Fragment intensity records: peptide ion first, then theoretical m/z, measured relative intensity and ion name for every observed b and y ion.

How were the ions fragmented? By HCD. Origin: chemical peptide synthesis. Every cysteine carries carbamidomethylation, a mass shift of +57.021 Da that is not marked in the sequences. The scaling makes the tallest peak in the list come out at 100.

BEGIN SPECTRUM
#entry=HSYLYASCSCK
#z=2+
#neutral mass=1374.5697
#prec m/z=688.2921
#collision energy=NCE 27
[147.11, 8] <y1>
[225.10, 100] <b2>
[307.14, 14] <y2>
[388.16, 27] <b3>
[394.18, 12] <y3>
[501.25, 22] <b4>
[554.21, 12] <y4>
[641.24, 27] <y5>
[664.31, 20] <b5>
[712.28, 35] <y6>
[735.35, 10] <b6>
[822.38, 2] <b7>
[875.34, 53] <y7>
[988.42, 39] <y8>
[1069.44, 4] <b9>
[1151.49, 73] <y9>
[1229.47, 4] <b10>
[1238.52, 65] <y10>
END SPECTRUM

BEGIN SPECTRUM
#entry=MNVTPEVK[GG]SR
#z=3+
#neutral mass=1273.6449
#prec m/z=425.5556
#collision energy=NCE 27
[175.12, 6] <y1>
[246.09, 35] <b2>
[252.65, 3] <y3++>
[262.15, 33] <y2>
[302.18, 10] <y4++>
[345.16, 14] <b3>
[415.23, 100] <y6++>
[446.21, 25] <b4>
[465.75, 29] <y7++>
[504.29, 69] <y3>
[515.29, 4] <y8++>
[543.26, 5] <b5>
[572.31, 4] <y9++>
[603.36, 50] <y4>
[672.30, 9] <b6>
[732.40, 19] <y5>
[771.37, 1] <b7>
[829.45, 57] <y6>
[930.50, 16] <y7>
END SPECTRUM

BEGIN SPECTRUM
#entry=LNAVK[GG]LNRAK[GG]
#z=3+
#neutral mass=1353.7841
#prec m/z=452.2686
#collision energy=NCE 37
[228.13, 84] <b2>
[261.16, 19] <y1>
[299.17, 39] <b3>
[332.19, 12] <y2>
[358.21, 1] <y5++>
[398.24, 2] <b4>
[479.28, 13] <y6++>
[488.29, 27] <y3>
[512.31, 5] <b8++>
[528.82, 4] <y7++>
[564.34, 10] <y8++>
[602.34, 65] <y4>
[640.38, 6] <b5>
[715.42, 100] <y5>
[867.50, 2] <b7>
[957.56, 41] <y6>
[1056.63, 7] <y7>
[1127.66, 2] <y8>
END SPECTRUM

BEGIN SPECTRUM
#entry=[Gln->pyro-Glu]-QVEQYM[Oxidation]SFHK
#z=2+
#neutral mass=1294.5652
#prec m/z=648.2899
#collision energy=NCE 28
[147.11, 65] <y1>
[211.11, 63] <b2>
[284.17, 81] <y2>
[333.16, 2] <y5++>
[340.15, 81] <b3>
[414.69, 13] <y6++>
[431.24, 28] <y3>
[468.21, 82] <b4>
[478.72, 44] <y7++>
[518.27, 99] <y4>
[543.24, 49] <y8++>
[592.77, 4] <y9++>
[631.27, 56] <b5>
[665.31, 91] <y5>
[778.31, 9] <b6>
[828.37, 100] <y6>
[865.34, 2] <b7>
[956.43, 23] <y7>
[1085.47, 9] <y8>
[1149.47, 11] <b9>
END SPECTRUM

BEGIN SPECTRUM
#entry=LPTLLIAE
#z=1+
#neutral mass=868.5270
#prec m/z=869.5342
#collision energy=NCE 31
[211.14, 8] <b2>
[219.10, 4] <y2>
[312.19, 52] <b3>
[425.28, 100] <b4>
[538.36, 86] <b5>
[651.44, 19] <b6>
[722.48, 6] <b7>
END SPECTRUM

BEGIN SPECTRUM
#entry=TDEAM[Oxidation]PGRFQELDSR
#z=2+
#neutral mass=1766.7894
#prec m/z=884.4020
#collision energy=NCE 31
[175.12, 6] <y1>
[262.15, 100] <y2>
[417.16, 6] <b4>
[490.26, 6] <y4>
[602.81, 6] <y10++>
[711.84, 10] <y12++>
[776.36, 32] <y13++>
[1506.65, 23] <b13>
END SPECTRUM

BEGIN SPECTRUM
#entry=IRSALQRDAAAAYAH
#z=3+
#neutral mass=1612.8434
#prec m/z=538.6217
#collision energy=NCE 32
[156.08, 100] <y1>
[227.11, 18] <y2>
[270.19, 2] <b2>
[390.18, 3] <y3>
[413.26, 2] <b7++>
[461.21, 2] <y4>
[470.77, 13] <b8++>
[532.25, 2] <y5>
[541.35, 2] <b5>
[541.81, 2] <b10++>
[577.33, 8] <b11++>
[603.29, 1] <y6>
[612.84, 38] <b12++>
[669.40, 1] <b6>
[672.84, 5] <y13++>
[674.33, 1] <y7>
[694.38, 71] <b13++>
[729.89, 90] <b14++>
END SPECTRUM

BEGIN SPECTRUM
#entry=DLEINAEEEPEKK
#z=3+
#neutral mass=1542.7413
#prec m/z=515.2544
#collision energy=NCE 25
[147.11, 2] <y1>
[229.12, 20] <b2>
[275.21, 4] <y2>
[358.16, 7] <b3>
[471.24, 1] <b4>
[480.24, 3] <y8++>
[501.30, 5] <y4>
[537.26, 20] <y9++>
[585.29, 2] <b5>
[593.80, 38] <y10++>
[630.35, 2] <y5>
[658.32, 100] <y11++>
[714.86, 1] <y12++>
[759.39, 11] <y6>
[888.43, 4] <y7>
[959.47, 5] <y8>
[1073.51, 5] <y9>
END SPECTRUM

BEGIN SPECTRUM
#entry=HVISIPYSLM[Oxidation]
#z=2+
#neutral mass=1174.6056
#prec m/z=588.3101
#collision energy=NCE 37
[166.05, 100] <y1>
[237.13, 47] <b2>
[279.14, 30] <y2>
[324.20, 4] <b6++>
[350.22, 26] <b3>
[366.17, 7] <y3>
[437.25, 24] <b4>
[529.23, 2] <y4>
[550.33, 31] <b5>
[626.29, 8] <y5>
[647.39, 2] <b6>
[810.45, 3] <b7>
[897.48, 2] <b8>
END SPECTRUM

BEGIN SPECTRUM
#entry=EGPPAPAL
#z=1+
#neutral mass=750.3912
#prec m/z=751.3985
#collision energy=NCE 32
[203.14, 5] <y2>
[284.12, 13] <b3>
[300.19, 67] <y3>
[371.23, 4] <y4>
[381.18, 6] <b4>
[452.21, 59] <b5>
[468.28, 7] <y5>
[565.33, 100] <y6>
[620.30, 4] <b7>
END SPECTRUM